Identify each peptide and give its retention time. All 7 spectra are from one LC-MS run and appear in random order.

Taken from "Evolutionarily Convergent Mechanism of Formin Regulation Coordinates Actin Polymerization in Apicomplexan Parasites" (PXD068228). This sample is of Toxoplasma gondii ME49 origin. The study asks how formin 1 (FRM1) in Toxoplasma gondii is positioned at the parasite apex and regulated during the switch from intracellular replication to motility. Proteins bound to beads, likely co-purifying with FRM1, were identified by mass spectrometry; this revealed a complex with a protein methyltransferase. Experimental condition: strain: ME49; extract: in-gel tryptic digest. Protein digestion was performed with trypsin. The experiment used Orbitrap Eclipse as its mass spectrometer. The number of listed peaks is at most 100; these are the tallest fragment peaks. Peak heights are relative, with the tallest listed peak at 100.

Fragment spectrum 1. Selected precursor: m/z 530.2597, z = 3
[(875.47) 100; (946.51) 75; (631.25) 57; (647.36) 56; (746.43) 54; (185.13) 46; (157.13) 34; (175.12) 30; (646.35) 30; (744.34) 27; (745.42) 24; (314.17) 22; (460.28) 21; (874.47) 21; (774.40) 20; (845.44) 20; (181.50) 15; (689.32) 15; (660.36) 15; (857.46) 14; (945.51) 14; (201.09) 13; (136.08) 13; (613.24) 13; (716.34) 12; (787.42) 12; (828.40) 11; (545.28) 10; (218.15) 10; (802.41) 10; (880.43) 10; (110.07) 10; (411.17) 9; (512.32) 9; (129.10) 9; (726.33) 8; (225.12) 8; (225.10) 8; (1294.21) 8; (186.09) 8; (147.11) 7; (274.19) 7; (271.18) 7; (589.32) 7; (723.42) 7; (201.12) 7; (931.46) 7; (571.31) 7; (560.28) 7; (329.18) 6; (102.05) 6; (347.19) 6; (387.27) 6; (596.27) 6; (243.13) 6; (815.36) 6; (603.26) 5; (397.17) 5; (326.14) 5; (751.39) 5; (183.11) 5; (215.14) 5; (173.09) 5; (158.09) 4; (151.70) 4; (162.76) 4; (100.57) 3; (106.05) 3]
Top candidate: HSGEYGLANAELEAK
Match confidence: firm
Peak annotations: [(147.11, "y(1)"), (218.15, "y(2)"), (347.19, "y(3)"), (460.28, "y(4)"), (589.32, "y(5)"), (660.36, "y(6)"), (774.40, "y(7)"), (845.44, "y(8)"), (225.10, "b(2)"), (411.17, "b(4)"), (631.25, "b(6)"), (744.34, "b(7)"), (815.36, "b(8)"), (129.10, "y(1)-H2O"), (201.12, "y(2)-NH3"), (329.18, "y(3)-H2O"), (571.31, "y(5)-H2O"), (828.40, "y(8)-NH3"), (613.24, "b(6)-H2O"), (726.33, "b(7)-H2O"), (716.34, "a(7)"), (314.17, "AEL internal"), (102.05, "immonium E"), (110.07, "immonium H"), (136.08, "immonium Y")]
Likely co-fragmented peptide: RM(ox)QLLELEEQQR (3+), giving y(1) 175.12, b(4) 545.28, y(4) 560.28, y(5) 689.32, b(6) 787.42, y(6) 802.41
RT: 39.5 min

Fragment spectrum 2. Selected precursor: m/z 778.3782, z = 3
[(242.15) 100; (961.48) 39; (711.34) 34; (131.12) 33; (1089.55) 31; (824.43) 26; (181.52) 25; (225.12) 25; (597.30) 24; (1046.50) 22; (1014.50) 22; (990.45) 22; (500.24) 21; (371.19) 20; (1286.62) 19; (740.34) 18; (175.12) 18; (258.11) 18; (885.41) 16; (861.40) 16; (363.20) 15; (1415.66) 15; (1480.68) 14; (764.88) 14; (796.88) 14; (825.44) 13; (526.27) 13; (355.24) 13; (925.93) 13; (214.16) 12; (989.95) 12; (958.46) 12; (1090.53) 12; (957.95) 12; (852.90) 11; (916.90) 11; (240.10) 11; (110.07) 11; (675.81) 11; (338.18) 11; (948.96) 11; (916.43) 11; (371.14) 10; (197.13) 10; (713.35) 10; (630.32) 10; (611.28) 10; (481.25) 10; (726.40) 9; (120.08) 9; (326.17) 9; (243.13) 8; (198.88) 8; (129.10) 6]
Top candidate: IQLEQEIENM(ox)GAHLNAYTSR
Match confidence: firm
Peak annotations: [(175.12, "y(1)"), (363.20, "y(3)"), (597.30, "y(5)"), (711.34, "y(6)"), (824.43, "y(7)"), (961.48, "y(8)"), (481.25, "y(8) 2+"), (1089.55, "y(10)"), (675.81, "y(12) 2+"), (740.34, "y(13) 2+"), (796.88, "y(14) 2+"), (861.40, "y(15) 2+"), (989.95, "y(17) 2+"), (1046.50, "y(18) 2+"), (242.15, "b(2)"), (355.24, "b(3)"), (1014.50, "y(9)-H2O"), (1286.62, "y(12)-CH4SO"), (1415.66, "y(13)-CH4SO"), (764.88, "y(14)-CH4SO 2+"), (916.43, "y(16)-H2O 2+"), (957.95, "y(17)-CH4SO 2+"), (225.12, "b(2)-NH3"), (214.16, "a(2)"), (240.10, "EQ-H2O internal"), (243.13, "LE internal"), (258.11, "EQ internal"), (371.19, "QLE internal"), (500.24, "LEQE internal"), (110.07, "immonium H"), (990.45, "y(17) 2+ isotope")]
RT: 73.2 min

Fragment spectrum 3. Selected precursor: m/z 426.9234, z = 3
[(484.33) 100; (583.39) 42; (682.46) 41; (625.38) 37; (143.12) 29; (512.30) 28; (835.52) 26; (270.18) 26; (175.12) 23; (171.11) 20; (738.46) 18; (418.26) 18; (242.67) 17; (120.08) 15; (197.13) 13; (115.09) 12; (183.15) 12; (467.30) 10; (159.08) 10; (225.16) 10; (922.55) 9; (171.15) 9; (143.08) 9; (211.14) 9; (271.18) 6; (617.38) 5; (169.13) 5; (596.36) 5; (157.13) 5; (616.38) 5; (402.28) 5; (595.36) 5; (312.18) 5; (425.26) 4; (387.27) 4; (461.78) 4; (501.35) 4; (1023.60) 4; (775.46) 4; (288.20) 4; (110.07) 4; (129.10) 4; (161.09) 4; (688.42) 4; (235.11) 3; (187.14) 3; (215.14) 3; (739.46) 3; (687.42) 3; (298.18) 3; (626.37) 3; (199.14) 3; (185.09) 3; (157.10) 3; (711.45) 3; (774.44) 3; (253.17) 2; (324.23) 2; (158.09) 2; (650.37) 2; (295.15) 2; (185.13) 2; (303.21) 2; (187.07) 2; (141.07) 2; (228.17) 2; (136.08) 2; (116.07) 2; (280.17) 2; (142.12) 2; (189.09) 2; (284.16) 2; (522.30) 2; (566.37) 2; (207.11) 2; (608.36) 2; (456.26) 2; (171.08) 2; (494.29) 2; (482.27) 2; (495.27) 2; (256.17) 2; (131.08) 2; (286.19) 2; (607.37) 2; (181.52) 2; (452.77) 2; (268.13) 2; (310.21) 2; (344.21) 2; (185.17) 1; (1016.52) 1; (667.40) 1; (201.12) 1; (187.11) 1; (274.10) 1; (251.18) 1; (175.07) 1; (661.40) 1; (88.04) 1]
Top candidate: AALTSPLLSLHR
Match confidence: firm
Peak annotations: [(175.12, "y(1)"), (312.18, "y(2)"), (425.26, "y(3)"), (512.30, "y(4)"), (625.38, "y(5)"), (738.46, "y(6)"), (835.52, "y(7)"), (418.26, "y(7) 2+"), (922.55, "y(8)"), (461.78, "y(8) 2+"), (1023.60, "y(9)"), (143.08, "b(2)"), (256.17, "b(3)"), (158.09, "y(1)-NH3"), (295.15, "y(2)-NH3"), (495.27, "y(4)-NH3"), (607.37, "y(5)-H2O"), (608.36, "y(5)-NH3"), (452.77, "y(8)-H2O 2+"), (595.36, "y(11)-H2O 2+"), (115.09, "a(2)"), (228.17, "a(3)"), (280.17, "SPL-H2O internal"), (298.18, "SPL internal"), (324.23, "PLL internal"), (661.40, "PLLSLH internal"), (110.07, "immonium H")]
Likely co-fragmented peptide: DAIRPIDFSADVVKR (4+), giving b(2) 187.07, y(2) 303.21, y(3) 402.28, b(4) 456.26, y(4) 501.35, y(5) 616.38, y(6) 687.42, y(7) 774.44
RT: 64.1 min

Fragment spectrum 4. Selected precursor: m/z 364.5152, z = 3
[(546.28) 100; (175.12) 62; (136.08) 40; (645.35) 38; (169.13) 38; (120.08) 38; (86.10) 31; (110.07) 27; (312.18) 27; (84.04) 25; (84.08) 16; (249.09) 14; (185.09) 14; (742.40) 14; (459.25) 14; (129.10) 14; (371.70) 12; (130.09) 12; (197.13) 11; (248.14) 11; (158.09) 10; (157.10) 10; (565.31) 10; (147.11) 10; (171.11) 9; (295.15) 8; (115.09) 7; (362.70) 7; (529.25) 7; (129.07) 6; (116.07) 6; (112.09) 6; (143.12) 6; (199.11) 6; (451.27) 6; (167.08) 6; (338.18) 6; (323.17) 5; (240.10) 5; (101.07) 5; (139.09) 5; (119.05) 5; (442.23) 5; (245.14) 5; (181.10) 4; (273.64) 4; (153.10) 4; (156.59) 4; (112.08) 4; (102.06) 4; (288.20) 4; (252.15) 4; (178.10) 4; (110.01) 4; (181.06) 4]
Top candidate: M(ox)TTPVSFHR
Match confidence: firm
Peak annotations: [(175.12, "y(1)"), (312.18, "y(2)"), (156.59, "y(2) 2+"), (459.25, "y(3)"), (546.28, "y(4)"), (273.64, "y(4) 2+"), (645.35, "y(5)"), (323.17, "y(5) 2+"), (742.40, "y(6)"), (371.70, "y(6) 2+"), (248.14, "y(6) 3+"), (249.09, "b(2)"), (158.09, "y(1)-NH3"), (295.15, "y(2)-NH3"), (529.25, "y(4)-NH3"), (362.70, "y(6)-H2O 2+"), (185.09, "b(2)-CH4SO"), (169.13, "PV-CO internal"), (171.11, "TP-CO internal"), (181.10, "TP-H2O internal"), (197.13, "PV internal"), (199.11, "TP internal"), (110.07, "immonium H"), (112.09, "immonium R-NH3"), (120.08, "immonium F")]
RT: 19.8 min

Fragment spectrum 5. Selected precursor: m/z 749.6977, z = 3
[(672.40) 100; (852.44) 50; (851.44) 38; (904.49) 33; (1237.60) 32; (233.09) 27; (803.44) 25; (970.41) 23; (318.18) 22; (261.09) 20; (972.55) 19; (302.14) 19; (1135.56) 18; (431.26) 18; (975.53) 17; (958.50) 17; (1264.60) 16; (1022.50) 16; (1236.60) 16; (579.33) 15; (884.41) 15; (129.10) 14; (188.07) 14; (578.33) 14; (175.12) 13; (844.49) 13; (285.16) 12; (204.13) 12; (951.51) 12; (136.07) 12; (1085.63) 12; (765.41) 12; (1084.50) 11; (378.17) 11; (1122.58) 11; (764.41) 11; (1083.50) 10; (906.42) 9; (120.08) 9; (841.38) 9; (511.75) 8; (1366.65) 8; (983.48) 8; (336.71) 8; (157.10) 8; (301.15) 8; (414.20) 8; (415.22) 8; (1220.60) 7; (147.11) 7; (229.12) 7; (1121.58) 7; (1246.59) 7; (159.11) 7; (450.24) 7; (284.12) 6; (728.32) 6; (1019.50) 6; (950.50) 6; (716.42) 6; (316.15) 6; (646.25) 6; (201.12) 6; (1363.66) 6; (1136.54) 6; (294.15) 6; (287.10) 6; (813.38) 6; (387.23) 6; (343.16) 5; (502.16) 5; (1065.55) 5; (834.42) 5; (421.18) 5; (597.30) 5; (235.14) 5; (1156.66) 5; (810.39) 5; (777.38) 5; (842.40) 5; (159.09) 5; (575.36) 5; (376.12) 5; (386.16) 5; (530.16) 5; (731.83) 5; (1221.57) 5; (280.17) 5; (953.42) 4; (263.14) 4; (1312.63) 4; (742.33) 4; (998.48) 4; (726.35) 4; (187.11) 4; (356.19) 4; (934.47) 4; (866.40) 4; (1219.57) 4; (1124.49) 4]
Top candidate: GVQAGEAEAAVEC(cam)ATMPSIVTR
Match confidence: firm
Peak annotations: [(175.12, "y(1)"), (575.36, "y(5)"), (672.40, "y(6)"), (336.71, "y(6) 2+"), (803.44, "y(7)"), (904.49, "y(8)"), (975.53, "y(9)"), (1135.56, "y(10)"), (1264.60, "y(11)"), (1363.66, "y(12)"), (157.10, "b(2)"), (285.16, "b(3)"), (356.19, "b(4)"), (742.33, "b(8)"), (813.38, "b(9)"), (884.41, "b(10)"), (983.48, "b(11)"), (958.50, "y(9)-NH3"), (1246.59, "y(11)-H2O"), (866.40, "b(10)-H2O"), (129.10, "a(2)"), (343.16, "AEAA internal"), (386.16, "QAGE internal")]
Likely co-fragmented peptide: MEDGNVSWFLNGK (2+), giving y(1) 147.11, y(2) 204.13, b(2) 261.09, y(3) 318.18, b(3) 376.12, y(4) 431.26, y(5) 578.33, b(6) 646.25, y(6) 764.41, y(7) 851.44, y(8) 950.50, y(10) 1121.58, y(11) 1236.60
RT: 79.5 min

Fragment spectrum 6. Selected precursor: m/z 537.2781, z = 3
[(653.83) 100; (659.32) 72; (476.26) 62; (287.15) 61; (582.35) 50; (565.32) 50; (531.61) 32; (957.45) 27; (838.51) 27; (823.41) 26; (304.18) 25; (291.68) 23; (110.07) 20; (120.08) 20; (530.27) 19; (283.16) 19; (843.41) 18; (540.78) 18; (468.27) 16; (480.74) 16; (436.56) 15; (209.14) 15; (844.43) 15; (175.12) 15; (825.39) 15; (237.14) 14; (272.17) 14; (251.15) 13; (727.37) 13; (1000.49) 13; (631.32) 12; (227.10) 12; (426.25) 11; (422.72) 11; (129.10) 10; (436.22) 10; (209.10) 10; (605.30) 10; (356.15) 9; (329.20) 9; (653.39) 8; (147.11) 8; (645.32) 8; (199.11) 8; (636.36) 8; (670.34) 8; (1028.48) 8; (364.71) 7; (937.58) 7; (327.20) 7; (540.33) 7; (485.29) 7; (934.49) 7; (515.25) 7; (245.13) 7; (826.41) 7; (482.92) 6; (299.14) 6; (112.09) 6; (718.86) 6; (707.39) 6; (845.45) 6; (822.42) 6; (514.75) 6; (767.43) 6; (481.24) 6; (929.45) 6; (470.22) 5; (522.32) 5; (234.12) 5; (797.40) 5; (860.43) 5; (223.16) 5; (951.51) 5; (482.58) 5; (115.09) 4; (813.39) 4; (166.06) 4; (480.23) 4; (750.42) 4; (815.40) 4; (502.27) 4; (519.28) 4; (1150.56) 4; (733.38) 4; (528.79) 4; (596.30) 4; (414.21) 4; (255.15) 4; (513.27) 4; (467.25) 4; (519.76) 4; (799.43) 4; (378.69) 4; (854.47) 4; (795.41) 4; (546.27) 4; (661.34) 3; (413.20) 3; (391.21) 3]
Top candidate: FRPEEPSNAPGRPR
Match confidence: firm
Peak annotations: [(175.12, "y(1)"), (272.17, "y(2)"), (485.29, "y(4)"), (582.35, "y(5)"), (291.68, "y(5) 2+"), (653.39, "y(6)"), (327.20, "y(6) 2+"), (767.43, "y(7)"), (854.47, "y(8)"), (951.51, "y(9)"), (476.26, "y(9) 2+"), (540.78, "y(10) 2+"), (605.30, "y(11) 2+"), (653.83, "y(12) 2+"), (436.22, "y(12) 3+"), (304.18, "b(2)"), (530.27, "b(4)"), (659.32, "b(5)"), (378.69, "b(6) 2+"), (843.41, "b(7)"), (957.45, "b(8)"), (1028.48, "b(9)"), (514.75, "b(9) 2+"), (255.15, "y(2)-NH3"), (468.27, "y(4)-NH3"), (565.32, "y(5)-NH3"), (283.16, "y(5)-NH3 2+"), (636.36, "y(6)-NH3"), (934.49, "y(9)-NH3"), (467.25, "y(9)-H2O 2+"), (596.30, "y(11)-H2O 2+"), (645.32, "y(12)-NH3 2+"), (287.15, "b(2)-NH3"), (825.39, "b(7)-H2O"), (413.20, "b(7)-H2O 2+"), (470.22, "b(8)-H2O 2+"), (631.32, "a(5)"), (929.45, "a(8)"), (1000.49, "a(9)"), (531.61, "precursor-NH3 3+"), (199.11, "PE-CO internal"), (227.10, "PE internal"), (299.14, "PSN internal"), (356.15, "PEE internal"), (112.09, "immonium R-NH3"), (120.08, "immonium F"), (436.56, "y(12) 3+ isotope"), (515.25, "b(9) 2+ isotope")]
RT: 17.6 min

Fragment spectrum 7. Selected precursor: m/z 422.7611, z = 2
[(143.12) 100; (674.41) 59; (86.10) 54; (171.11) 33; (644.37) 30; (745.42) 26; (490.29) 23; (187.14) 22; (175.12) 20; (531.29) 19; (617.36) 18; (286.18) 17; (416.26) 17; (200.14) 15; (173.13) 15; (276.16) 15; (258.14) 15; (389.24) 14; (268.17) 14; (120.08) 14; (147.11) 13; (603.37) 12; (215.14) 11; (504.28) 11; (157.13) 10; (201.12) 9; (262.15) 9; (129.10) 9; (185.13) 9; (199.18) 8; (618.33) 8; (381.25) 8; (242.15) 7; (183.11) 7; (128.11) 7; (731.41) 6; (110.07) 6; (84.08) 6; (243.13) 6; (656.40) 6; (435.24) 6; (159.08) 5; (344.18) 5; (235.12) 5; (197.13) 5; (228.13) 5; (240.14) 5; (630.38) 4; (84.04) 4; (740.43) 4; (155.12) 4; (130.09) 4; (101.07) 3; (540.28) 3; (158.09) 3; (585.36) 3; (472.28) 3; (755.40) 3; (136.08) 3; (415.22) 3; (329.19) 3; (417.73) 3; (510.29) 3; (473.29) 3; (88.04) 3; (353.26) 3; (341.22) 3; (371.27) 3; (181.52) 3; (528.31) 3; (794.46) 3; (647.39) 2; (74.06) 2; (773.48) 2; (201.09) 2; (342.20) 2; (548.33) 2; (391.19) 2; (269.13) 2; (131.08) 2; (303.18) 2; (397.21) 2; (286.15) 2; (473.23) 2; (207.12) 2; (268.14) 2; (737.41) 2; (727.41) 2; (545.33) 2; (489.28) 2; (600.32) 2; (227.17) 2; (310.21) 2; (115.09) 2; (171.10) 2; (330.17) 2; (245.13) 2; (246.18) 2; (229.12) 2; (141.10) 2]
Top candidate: AVALTLEK
Match confidence: firm
Peak annotations: [(147.11, "y(1)"), (276.16, "y(2)"), (389.24, "y(3)"), (490.29, "y(4)"), (603.37, "y(5)"), (674.41, "y(6)"), (773.48, "y(7)"), (171.11, "b(2)"), (242.15, "b(3)"), (129.10, "y(1)-H2O"), (130.09, "y(1)-NH3"), (258.14, "y(2)-H2O"), (585.36, "y(5)-H2O"), (656.40, "y(6)-H2O"), (329.19, "y(6)-NH3 2+"), (143.12, "a(2)"), (157.13, "AL-CO internal"), (185.13, "AL internal"), (187.14, "LT-CO internal"), (197.13, "LT-H2O internal"), (215.14, "LT internal"), (243.13, "LE internal"), (268.17, "ALT-H2O internal"), (286.18, "ALT internal"), (344.18, "TLE internal"), (74.06, "immonium T"), (84.04, "immonium E-H2O"), (84.08, "immonium K-NH3"), (86.10, "immonium L/I")]
RT: 36.9 min